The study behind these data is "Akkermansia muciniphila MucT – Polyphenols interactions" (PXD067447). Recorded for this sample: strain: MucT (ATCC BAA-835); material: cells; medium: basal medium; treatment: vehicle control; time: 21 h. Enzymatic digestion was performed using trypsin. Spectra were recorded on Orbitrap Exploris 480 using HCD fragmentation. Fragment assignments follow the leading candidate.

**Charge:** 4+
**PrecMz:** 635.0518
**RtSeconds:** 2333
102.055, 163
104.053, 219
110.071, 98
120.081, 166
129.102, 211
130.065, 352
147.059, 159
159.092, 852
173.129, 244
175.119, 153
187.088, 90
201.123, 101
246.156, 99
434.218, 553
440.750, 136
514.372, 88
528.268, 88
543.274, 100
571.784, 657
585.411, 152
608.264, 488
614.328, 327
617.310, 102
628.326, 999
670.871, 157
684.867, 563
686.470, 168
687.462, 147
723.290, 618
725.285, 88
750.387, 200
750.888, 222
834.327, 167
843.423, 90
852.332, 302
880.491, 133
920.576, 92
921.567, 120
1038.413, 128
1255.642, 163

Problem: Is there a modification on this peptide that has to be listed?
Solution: Yes, modified as follows: propionamide on C17.

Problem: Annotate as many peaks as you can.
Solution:
y1+ +R	175.119
y2+ +A	246.156
y4+ +GM	434.218
y5+ +C(pam)	608.264
y6+ +D	723.290
y7+ +E	852.332
y8+ +W	1038.413
b2+ +TV	201.123
b9++	543.274
b10++ +G	571.784
b11+ +L	1255.642
b11++	628.326
b12++ +I	684.867
b13++ +M	750.387
y7-H2O+	834.327
a2+	173.129
int(SFHR)	528.268
imm(E)	102.055
imm(M)	104.053
imm(H)	110.071
imm(F)	120.081
imm(W)	159.092
b13++ isotope	750.888

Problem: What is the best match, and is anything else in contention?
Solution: TVDSFHRELGLIMWEDC(pam)GMAR
Chance of being right: 90%
Alternatives: none close

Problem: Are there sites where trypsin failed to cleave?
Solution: Missed cleavages: 1; C-terminal to R7.

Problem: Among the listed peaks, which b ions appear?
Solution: b2, b9, b10, b11, b12 and b13.

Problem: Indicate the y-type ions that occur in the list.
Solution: y1, y2, y4, y5, y6, y7 and y8.

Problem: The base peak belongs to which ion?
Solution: The signal at m/z 628.326 is annotated b11++: the first 11 residues (TVDSFHRELGL), charge 2+.